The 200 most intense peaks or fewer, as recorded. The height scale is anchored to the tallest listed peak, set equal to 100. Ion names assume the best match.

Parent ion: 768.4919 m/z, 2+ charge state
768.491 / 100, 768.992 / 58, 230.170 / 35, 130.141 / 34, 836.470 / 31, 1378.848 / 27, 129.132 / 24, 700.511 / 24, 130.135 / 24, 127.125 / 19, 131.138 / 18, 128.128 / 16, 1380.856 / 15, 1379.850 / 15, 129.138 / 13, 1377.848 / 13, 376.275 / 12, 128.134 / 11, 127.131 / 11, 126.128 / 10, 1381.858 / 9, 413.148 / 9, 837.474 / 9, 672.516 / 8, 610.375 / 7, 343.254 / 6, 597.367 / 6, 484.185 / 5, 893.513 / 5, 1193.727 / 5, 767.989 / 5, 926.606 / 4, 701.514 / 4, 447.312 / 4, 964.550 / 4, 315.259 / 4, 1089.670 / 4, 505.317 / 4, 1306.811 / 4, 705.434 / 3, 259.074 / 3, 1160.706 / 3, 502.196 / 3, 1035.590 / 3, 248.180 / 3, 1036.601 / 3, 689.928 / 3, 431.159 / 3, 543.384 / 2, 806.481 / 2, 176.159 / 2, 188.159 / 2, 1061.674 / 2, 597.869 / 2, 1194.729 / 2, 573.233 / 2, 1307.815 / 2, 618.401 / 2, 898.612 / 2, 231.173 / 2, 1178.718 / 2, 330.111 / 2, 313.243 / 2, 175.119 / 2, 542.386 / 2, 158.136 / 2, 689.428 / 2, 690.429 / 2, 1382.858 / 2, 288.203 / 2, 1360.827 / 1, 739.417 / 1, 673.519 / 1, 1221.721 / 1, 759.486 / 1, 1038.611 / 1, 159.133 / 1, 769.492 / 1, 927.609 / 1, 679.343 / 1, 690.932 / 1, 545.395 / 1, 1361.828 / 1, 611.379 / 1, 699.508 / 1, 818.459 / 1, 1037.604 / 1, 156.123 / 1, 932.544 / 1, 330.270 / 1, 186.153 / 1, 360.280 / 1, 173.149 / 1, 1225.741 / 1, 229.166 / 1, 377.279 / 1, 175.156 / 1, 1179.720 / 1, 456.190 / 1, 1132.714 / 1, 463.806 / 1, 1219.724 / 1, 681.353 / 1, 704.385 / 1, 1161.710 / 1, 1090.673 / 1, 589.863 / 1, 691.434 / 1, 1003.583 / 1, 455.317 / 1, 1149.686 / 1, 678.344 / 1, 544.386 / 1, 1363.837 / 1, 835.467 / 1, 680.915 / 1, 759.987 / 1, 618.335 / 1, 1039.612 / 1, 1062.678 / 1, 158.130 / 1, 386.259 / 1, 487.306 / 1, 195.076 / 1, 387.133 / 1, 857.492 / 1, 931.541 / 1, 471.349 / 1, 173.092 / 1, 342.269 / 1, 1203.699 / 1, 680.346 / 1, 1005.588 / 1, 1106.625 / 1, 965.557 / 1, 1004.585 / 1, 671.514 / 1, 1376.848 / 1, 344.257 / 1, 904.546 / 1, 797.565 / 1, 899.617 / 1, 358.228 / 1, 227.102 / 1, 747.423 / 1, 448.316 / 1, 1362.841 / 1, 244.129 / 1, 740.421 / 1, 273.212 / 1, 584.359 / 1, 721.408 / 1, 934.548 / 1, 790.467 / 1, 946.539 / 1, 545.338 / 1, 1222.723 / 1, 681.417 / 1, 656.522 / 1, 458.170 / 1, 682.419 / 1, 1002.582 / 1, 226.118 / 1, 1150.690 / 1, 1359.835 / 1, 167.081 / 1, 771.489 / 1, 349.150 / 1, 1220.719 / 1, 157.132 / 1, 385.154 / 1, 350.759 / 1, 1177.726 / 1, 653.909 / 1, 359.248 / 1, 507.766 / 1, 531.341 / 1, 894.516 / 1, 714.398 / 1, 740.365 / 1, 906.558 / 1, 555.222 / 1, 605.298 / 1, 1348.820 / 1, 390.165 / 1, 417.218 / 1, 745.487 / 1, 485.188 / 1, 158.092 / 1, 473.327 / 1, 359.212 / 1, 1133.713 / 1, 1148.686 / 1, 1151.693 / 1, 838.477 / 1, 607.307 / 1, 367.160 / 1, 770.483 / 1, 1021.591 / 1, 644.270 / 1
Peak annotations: 126.13 -> reporter ion | 127.13 -> reporter ion | 127.13 -> reporter ion | 128.13 -> reporter ion | 128.13 -> reporter ion | 129.13 -> reporter ion | 129.14 -> reporter ion | 130.14 -> reporter ion | 130.14 -> reporter ion | 131.14 -> reporter ion | 230.17 -> intact tag | 231.17 -> intact tag iso1 | 315.26 -> a1 | 343.25 -> b1 | 344.26 -> b1 iso1 | 359.25 -> y1-NH3 | 376.28 -> y1 | 377.28 -> y1 iso1 | 390.17 -> PEY internal | 447.31 -> y2 | 448.32 -> y2 iso1 | 463.81 -> b4²⁺ | 545.34 -> b5²⁺ | 584.36 -> K[TMT6plex]PE internal | 597.37 -> y6²⁺ | 597.87 -> y6²⁺ iso1 | 610.38 -> y3 | 611.38 -> y3 iso1 | 672.52 -> a2 | 673.52 -> a2 iso1 | 700.51 -> b2 | 701.51 -> b2 iso1 | 721.41 -> y4-H2O | 739.42 -> y4 | 740.42 -> y4 iso1 | 747.42 -> K[TMT6plex]PEY internal | 759.49 -> precursor-H2O²⁺ | 759.99 -> precursor-H2O²⁺ iso1 | 768.49 -> precursor²⁺ | 768.99 -> precursor²⁺ iso1 | 769.49 -> precursor²⁺ iso2 | 797.57 -> b3 | 818.46 -> y5-H2O | 836.47 -> y5 | 837.47 -> y5 iso1 | 838.48 -> y5 iso2 | 898.61 -> a4 | 899.62 -> a4 iso1 | 926.61 -> b4 | 927.61 -> b4 iso1 | 1061.67 -> a5 | 1062.68 -> a5 iso1 | 1089.67 -> b5 | 1090.67 -> b5 iso1 | 1132.71 -> a6 | 1133.71 -> a6 iso1 | 1160.71 -> b6 | 1161.71 -> b6 iso1 | 1193.73 -> y6 | 1194.73 -> y6 iso1
Best hit: [TMT6plex]-LK[TMT6plex]PEYAK[TMT6plex]
Posterior probability: 99%
Could also be: none
Formula: C64[13C]12H125N12[15N]3O17 | Monoisotopic mass: 1534.9691 Da | Bond coverage: 6 of 6 | Measured neutral mass: 1534.969 Da

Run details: This sample is of Drosophila melanogaster origin. Experimental condition: run type: fraction series; strain: w1118; material: thorax (skeletal muscle), male; mixed conditions: age 1 week and 8 weeks; fraction: 6. Protease used: trypsin. How were the spectra acquired? On Orbitrap Fusion, using HCD.